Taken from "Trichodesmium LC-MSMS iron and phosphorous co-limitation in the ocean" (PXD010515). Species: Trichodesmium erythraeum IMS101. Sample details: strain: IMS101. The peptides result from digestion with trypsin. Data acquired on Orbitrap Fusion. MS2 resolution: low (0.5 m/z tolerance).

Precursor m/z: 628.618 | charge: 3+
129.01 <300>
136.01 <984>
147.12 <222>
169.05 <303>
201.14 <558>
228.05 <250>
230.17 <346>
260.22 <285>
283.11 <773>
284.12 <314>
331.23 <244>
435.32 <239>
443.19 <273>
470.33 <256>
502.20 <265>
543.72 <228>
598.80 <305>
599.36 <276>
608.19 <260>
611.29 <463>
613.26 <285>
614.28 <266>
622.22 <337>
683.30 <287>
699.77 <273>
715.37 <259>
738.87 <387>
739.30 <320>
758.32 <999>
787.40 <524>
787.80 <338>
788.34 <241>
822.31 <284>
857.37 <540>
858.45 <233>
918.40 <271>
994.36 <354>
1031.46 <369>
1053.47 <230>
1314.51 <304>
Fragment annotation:
129.01,y1-H2O
136.01,Y immonium
147.12,y1
260.22,y2
283.11,a2
331.23,y3
443.19,y4-NH3
738.87,y13^2
787.40,y14^2
994.36,y9
Putative peptide: FYPC(+57.02)GQHGSENFEALK (probable, 90%)
Mods: carbamidomethylation on C4
Monoisotopic mass: 1882.8308 Da
Intensity explained: 31%
Bonds covered: 6 of 15
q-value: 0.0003
Protein match: Pentapeptide repeat (Tery_0271, Q119S0)
Protein's organism: Trichodesmium erythraeum
Order not shown by the fragments: F1-Y2, C4-H7, G8-E13